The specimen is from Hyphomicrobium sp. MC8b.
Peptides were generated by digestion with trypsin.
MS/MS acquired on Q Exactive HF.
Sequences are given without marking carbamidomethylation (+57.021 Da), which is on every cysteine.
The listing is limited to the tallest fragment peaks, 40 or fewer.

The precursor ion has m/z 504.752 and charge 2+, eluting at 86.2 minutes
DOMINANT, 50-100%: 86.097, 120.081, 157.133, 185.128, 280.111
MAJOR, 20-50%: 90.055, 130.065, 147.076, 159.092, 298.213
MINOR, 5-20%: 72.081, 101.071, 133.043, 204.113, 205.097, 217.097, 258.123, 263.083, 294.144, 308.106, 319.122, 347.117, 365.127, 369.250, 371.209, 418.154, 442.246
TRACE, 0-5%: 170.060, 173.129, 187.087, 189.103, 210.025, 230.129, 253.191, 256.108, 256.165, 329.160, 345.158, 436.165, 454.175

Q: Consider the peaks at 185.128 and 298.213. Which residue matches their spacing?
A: Peak-to-peak difference 113.085; matches leucine or isoleucine (L/I), residue mass 113.084.

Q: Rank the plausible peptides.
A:
1. AILAWCFGA: almost certain, 99%

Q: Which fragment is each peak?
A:
  157.133 a2
  86.097 immonium L/I
  120.081 immonium F
  185.128 b2
  280.111 internal CF-CO
  147.076 y2
  159.092 immonium W
  298.213 b3
  90.055 y1
  308.106 internal CF
  258.123 internal AW
  133.043 immonium C(cam)
  365.127 internal CFG
  347.117 internal WC
  205.097 internal FG
  371.209 internal LAW
  369.250 b4
  319.122 internal WC-CO
  418.154 internal AWC
  294.144 y3
  230.129 internal AW-CO
  454.175 y4
  436.165 y4-H2O

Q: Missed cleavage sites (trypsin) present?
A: No missed cleavages.

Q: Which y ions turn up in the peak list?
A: y1, y2, y3 and y4.

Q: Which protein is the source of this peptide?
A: Ornithine carbamoyltransferase (SAMN04488557_0038, A0A1I7MTH8, Hyphomicrobium facile), residues 319 to 327.